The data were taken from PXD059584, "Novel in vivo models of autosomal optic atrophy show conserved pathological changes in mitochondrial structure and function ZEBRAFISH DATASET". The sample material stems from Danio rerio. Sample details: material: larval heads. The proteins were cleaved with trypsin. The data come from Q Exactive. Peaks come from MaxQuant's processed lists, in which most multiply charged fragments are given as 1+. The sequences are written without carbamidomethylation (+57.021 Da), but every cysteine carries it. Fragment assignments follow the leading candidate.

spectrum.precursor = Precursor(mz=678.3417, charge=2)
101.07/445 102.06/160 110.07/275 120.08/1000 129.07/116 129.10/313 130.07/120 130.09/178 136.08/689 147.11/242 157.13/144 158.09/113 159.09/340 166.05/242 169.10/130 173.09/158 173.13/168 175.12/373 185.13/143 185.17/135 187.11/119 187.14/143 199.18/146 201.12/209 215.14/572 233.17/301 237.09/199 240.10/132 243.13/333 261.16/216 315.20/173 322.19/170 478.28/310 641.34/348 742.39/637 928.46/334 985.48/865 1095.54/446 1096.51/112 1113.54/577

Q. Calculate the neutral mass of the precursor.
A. With 1.00728 as the proton mass, (m/z − 1.00728) × 2 = 1354.669 Da.

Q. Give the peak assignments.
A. immonium Q at 101.07, immonium E at 102.06, immonium F at 120.08, immonium Y at 136.08, y1-NH3 at 158.09, immonium W at 159.09, y1 at 175.12, a2 at 215.14, b2 at 243.13, y2 at 322.19, y4 at 478.28, y5 at 641.34, y6 at 742.39, y7 at 928.46, y8 at 985.48, y9-H2O at 1095.54, y9 at 1113.54

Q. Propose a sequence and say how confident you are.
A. IEQGWTYGVFR (almost certain, 99%)

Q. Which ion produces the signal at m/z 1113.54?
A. m/z 1113.54 represents y9, namely the last 9 residues (QGWTYGVFR), charge 1+.

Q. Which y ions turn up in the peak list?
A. y1, y2, y4, y5, y6, y7, y8 and y9.